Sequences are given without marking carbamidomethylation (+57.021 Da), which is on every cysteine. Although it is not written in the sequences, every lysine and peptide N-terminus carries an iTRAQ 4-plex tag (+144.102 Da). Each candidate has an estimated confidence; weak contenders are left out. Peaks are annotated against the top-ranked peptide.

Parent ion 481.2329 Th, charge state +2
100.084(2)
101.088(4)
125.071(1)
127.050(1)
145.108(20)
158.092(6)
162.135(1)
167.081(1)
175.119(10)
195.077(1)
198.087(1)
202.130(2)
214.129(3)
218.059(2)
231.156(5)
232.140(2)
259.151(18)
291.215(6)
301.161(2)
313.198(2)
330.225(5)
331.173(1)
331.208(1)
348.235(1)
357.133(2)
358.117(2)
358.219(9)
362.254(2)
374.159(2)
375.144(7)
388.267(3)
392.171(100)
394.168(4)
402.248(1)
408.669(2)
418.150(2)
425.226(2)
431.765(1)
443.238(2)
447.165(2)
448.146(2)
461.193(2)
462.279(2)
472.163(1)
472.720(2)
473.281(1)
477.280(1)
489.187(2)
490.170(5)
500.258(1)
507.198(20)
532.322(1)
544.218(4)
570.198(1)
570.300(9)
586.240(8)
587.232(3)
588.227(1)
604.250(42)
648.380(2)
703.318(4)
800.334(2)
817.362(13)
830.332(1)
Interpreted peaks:
m/z 145.108: cleaved tag
m/z 158.092: y1-NH3+
m/z 175.119: y1+
m/z 214.129: y2-H2O+
m/z 218.059: int CG
m/z 231.156: a1+
m/z 232.140: y2+
m/z 259.151: b1+
m/z 330.225: a2+
m/z 358.219: b2+
m/z 374.159: y3-H2O+
m/z 375.144: y3-NH3+
m/z 392.171: y3+
m/z 472.720: precursor-NH3++
m/z 489.187: y4-H2O+
m/z 490.170: y4-NH3+
m/z 507.198: y4+
m/z 570.300: b4+
m/z 604.250: y5+
m/z 703.318: y6+
Candidates, best first:
1. NVPN(+0.98)CGR: 99%
PTMs: deamidation on N4
Calculated monoisotopic mass: 960.4569 Da
Error: -5.9 ppm
Bond coverage: 6 of 6
Protein: Fibulin-1 (FBLN1, P23142)
Residues: 337-343
Taxon: Homo sapiens
Residues whose order the peaks leave open: none

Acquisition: Derived from Homo sapiens. Sample details: material: brain vessel tissue; groups in itraq mix: control and three intracranial aneurysm subgroups (pooled). Protein digestion was performed with trypsin. Setup: LTQ Orbitrap, HCD.